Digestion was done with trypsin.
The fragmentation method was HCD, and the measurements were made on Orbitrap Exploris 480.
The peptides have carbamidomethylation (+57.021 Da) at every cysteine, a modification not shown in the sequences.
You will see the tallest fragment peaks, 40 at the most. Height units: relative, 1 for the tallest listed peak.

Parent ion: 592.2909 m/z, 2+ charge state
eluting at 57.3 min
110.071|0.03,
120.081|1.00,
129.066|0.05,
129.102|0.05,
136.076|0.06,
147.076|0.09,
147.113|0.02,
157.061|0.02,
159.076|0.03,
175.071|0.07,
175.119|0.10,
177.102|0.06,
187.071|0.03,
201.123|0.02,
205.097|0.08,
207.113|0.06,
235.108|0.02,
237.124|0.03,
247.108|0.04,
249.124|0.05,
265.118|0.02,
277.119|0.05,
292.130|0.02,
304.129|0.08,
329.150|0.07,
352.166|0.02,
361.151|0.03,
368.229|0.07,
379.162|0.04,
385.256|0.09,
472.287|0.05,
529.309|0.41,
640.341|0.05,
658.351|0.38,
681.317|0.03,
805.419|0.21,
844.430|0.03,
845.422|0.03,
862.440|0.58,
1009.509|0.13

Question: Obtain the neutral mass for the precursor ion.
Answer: That works out to 1182.567 Da: (m/z − 1.00728) × 2.

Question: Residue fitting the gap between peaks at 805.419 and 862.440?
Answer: A gap of 57.021 fits glycine (G), residue mass 57.021.

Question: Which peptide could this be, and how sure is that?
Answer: SSFGFEGSPIR
P(correct): 0.99

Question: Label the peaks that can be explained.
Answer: immonium F at 120.081, a2+ at 147.076, b2-H2O+ at 157.061, internal EG-CO at 159.076, b2+ at 175.071, y1+ at 175.119, internal FG-CO at 177.102, internal EG at 187.071, internal FG at 205.097, internal SF-CO at 207.113, internal SF at 235.108, internal FE-CO at 249.124, internal FE at 277.119, internal SFG at 292.130, b3-H2O+ at 304.129, internal FGF at 352.166, b4-H2O+ at 361.151, y3-NH3+ at 368.229, b4+ at 379.162, y3+ at 385.256, y4+ at 472.287, y5+ at 529.309, y6-H2O+ at 640.341, y6+ at 658.351, y7+ at 805.419, y8-H2O+ at 844.430, y8-NH3+ at 845.422, y8+ at 862.440, y9+ at 1009.509

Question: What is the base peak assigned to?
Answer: m/z 120.081 is immonium F: the immonium ion of phenylalanine.

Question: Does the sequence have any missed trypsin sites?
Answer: Missed sites: 0.

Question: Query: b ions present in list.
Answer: b2 and b4.

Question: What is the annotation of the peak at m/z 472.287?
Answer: mz=472.287; ion=y4+; description=the last 4 residues (SPIR), charge 1+